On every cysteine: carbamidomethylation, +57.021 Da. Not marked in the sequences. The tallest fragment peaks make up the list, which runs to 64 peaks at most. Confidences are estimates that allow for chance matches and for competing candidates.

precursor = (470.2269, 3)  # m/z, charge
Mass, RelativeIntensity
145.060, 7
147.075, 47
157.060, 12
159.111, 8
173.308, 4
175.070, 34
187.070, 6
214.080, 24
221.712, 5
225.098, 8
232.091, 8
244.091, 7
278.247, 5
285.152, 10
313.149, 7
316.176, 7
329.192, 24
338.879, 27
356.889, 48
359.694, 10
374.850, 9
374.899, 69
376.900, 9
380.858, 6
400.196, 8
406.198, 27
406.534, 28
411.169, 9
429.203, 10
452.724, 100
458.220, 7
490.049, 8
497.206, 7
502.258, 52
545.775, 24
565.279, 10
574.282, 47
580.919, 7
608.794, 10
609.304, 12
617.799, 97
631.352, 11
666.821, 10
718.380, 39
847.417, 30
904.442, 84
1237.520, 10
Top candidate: SSSGSVGESSSKGPR (99%)
Modifications: none
Elemental formula: C54H93N19O25
Calculated monoisotopic mass: 1407.6590 Da
Error: -0.1 ppm
Backbone bonds with an ion: 9 of 14
Taxon: Homo sapiens
Observed mass: 1407.659 Da
Fragment ions:
145.060	internal-SG
147.075	a2
157.060	b2-H2O
175.070	b2
187.070	internal-GE
214.080	internal-SSG-H2O
232.091	internal-SSG
244.091	b3-H2O
316.176	y6++
329.192	y3
359.694	y7++
452.724	y9++
502.258	y10++
545.775	y11++
565.279	y12-H2O++
574.282	y12++
608.794	y13-H2O++
617.799	y13++
631.352	y6
718.380	y7
847.417	y8
904.442	y9

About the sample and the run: The sample analysed here came from Homo sapiens. Fragmentation was done with HCD.